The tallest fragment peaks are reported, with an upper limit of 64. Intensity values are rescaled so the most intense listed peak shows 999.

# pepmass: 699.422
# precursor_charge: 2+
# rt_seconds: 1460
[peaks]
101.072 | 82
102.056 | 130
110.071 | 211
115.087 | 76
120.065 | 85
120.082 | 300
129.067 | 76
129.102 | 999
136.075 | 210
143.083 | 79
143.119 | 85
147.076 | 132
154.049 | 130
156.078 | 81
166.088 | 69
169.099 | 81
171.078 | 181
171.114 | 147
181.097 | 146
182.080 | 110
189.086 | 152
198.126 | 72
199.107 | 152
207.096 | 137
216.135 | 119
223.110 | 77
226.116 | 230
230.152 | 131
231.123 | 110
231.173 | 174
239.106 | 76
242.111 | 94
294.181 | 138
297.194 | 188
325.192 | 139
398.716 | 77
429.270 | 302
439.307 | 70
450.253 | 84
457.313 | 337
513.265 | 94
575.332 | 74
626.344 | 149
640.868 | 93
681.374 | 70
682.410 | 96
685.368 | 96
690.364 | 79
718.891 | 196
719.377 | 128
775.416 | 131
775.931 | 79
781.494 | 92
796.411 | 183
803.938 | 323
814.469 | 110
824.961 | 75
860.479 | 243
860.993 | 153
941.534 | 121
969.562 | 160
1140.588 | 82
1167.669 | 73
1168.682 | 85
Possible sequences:
  TKKVPQVSTPTLV - strong, 90%
Theoretical neutral mass: 1396.8290 Da
Bonds covered: 5 of 12
Observed mass: 1396.829 Da
Order not fixed by the main ion series: T1-K2, K3-V4, P5-V7, S8-T9, P10-T11, L12-V13
Marked peaks:
ion	m/z
y2	231.173
y4	429.270
y9	941.534
y11	1168.682
b2	230.152
b4	457.313
b7	781.494
b9	969.562
b11	1167.669
b4-H2O	439.307
b11-H2O^2	575.332
immonium Q	101.072

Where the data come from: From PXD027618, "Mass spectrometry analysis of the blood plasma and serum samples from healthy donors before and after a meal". The sample derives from Homo sapiens. Experimental condition: material: blood serum; clinical group: healthy; extract: endogenous peptides (below 10 kDa ultrafiltrate, C18 desalted). Enzyme: none (no digestion step). MS used: Q Exactive HF.